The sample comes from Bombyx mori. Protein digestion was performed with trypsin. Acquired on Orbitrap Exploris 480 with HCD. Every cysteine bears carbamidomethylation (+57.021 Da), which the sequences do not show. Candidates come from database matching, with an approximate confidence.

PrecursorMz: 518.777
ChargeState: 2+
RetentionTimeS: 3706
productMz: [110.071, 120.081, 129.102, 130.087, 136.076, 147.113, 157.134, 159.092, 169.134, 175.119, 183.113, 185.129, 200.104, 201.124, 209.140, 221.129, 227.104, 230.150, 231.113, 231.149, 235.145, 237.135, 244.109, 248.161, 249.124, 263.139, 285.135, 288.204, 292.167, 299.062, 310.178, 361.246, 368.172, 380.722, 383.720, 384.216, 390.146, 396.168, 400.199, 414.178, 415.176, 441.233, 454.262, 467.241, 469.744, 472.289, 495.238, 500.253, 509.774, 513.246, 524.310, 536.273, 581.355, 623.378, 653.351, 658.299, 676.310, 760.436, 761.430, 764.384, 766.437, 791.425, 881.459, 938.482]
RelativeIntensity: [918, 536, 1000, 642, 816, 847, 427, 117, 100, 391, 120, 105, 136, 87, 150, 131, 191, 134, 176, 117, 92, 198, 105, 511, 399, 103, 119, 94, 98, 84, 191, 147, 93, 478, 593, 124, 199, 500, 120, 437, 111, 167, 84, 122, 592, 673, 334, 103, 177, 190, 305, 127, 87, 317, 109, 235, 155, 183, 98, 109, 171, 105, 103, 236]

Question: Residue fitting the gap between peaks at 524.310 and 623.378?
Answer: The residue mass of valine (V) is 99.068, which matches the gap of 99.068.

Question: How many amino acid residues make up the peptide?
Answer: 8 residues long.

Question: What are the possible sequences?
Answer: EFHVYLTK (confidence 99%)

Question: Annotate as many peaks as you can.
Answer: 147.113 (y1) | 248.161 (y2) | 361.246 (y3) | 524.310 (y4) | 623.378 (y5) | 760.436 (y6) | 380.722 (y6++) | 414.178 (b3) | 513.246 (b4) | 676.310 (b5) | 129.102 (y1-H2O) | 130.087 (y1-NH3) | 230.150 (y2-H2O) | 396.168 (b3-H2O) | 495.238 (b4-H2O) | 658.299 (b5-H2O) | 249.124 (a2) | 509.774 (prec-H2O++) | 209.140 (internal HV-CO) | 235.145 (internal VY-CO) | 237.135 (internal HV) | 263.139 (internal VY) | 285.135 (internal FH) | 400.199 (internal HVY) | 110.071 (Imm-H) | 120.081 (Imm-F) | 136.076 (Imm-Y)

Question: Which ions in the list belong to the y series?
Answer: y1, y2, y3, y4, y5 and y6.

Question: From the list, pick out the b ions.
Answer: b3, b4 and b5.

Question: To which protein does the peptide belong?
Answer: Aspartate aminotransferase (732869, Q1HQC7), residues 398 to 405.